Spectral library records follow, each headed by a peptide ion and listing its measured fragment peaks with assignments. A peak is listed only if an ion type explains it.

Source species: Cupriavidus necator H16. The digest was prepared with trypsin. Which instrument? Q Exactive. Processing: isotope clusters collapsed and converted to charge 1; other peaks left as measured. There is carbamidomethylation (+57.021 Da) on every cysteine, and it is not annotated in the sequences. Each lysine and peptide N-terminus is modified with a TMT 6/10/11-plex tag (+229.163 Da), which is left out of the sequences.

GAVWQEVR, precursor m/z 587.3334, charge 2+
101.072, 0.056 "Imm-Q"
102.056, 0.039 "Imm-E"
112.088, 0.048 "Imm-R-17"
158.094, 0.102 "y1-17"
159.093, 0.118 "Imm-W"
175.120, 0.360 "y1"
230.172, 0.300 "cleaved tag"
257.162, 0.065 "y2-17"
274.189, 0.344 "y2"
287.197, 0.068 "b1"
330.236, 0.049 "a2"
358.231, 0.113 "b2"
429.305, 0.046 "a3"
444.190, 0.024 "int(WQE)"
457.300, 0.258 "b3"
531.293, 0.018 "y4"
615.385, 0.029 "a4"
643.379, 0.178 "b4"
717.370, 0.041 "y5"
743.441, 0.032 "a5"
771.440, 0.147 "b5"
816.435, 0.033 "y6"
872.486, 0.041 "a6"
887.475, 0.030 "y7"
900.481, 0.178 "b6"
1173.665, 1.000 "precursor"
Certainty: 99%

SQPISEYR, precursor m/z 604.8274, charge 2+
101.072, 0.050 "Imm-Q"
102.056, 0.039 "Imm-E"
112.088, 0.071 "Imm-R-17"
136.076, 0.189 "Imm-Y"
158.093, 0.097 "y1-17"
175.120, 0.355 "y1"
230.171, 1.000 "cleaved tag"
289.208, 0.072 "a1"
317.204, 0.166 "b1"
321.157, 0.093 "y2-17"
338.184, 0.373 "y2"
417.268, 0.065 "a2"
445.262, 0.272 "b2"
542.315, 0.042 "b3"
554.258, 0.034 "y4"
627.404, 0.087 "a4"
649.339, 0.031 "y5-18"
655.399, 0.081 "b4"
724.422, 0.033 "b5-18"
742.431, 0.095 "b5"
764.396, 0.141 "y6"
843.480, 0.056 "a6"
853.461, 0.035 "b6-18"
871.473, 0.131 "b6"
892.458, 0.031 "y7"
1208.653, 0.817 "precursor"
Certainty: 99%

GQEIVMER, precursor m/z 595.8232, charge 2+
101.072, 0.030 "Imm-Q"
102.056, 0.049 "Imm-E"
104.054, 0.045 "Imm-M"
112.088, 0.047 "Imm-R-17"
158.093, 0.066 "y1-17"
175.120, 0.375 "y1"
230.172, 0.267 "cleaved tag"
287.137, 0.040 "y2-17"
287.193, 0.032 "b1"
415.253, 0.032 "b2"
418.178, 0.040 "y3-17"
516.300, 0.033 "a3"
534.272, 0.019 "y4"
544.295, 0.180 "b3"
629.385, 0.030 "a4"
647.357, 0.042 "y5"
657.379, 0.202 "b4"
728.451, 0.019 "a5"
756.448, 0.141 "b5"
887.491, 0.053 "b6"
1190.646, 1.000 "precursor"
Certainty: 99%

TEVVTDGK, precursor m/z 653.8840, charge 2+
102.056, 0.022 "Imm-E"
230.172, 0.346 "cleaved tag"
303.225, 0.031 "a1"
331.220, 0.060 "b1"
376.278, 0.117 "y1"
432.268, 0.025 "a2"
433.300, 0.231 "y2"
460.263, 0.130 "b2"
531.337, 0.035 "a3"
548.328, 0.028 "y3"
559.331, 0.094 "b3"
649.374, 0.079 "y4"
658.400, 0.061 "b4"
748.442, 0.071 "y5"
759.444, 0.018 "b5"
847.510, 0.035 "y6"
874.475, 0.119 "b6"
931.499, 0.015 "b7"
976.557, 0.031 "y7"
1306.771, 1.000 "precursor"
Certainty: 99%

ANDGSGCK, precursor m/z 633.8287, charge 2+
230.172, 0.484 "cleaved tag"
273.214, 0.055 "a1"
301.209, 0.058 "b1"
376.278, 0.080 "y1"
387.258, 0.044 "a2"
415.253, 0.153 "b2"
530.280, 0.201 "b3"
536.309, 0.017 "y2"
587.300, 0.014 "b4"
593.328, 0.026 "y3"
624.830, 0.022 "precursor-18^2+"
674.333, 0.034 "b5"
680.362, 0.018 "y4"
731.353, 0.019 "b6"
737.385, 0.181 "y5"
852.414, 0.031 "y6"
863.389, 0.014 "a7"
891.383, 0.024 "b7"
966.455, 0.045 "y7"
1266.656, 1.000 "precursor"
Certainty: 99%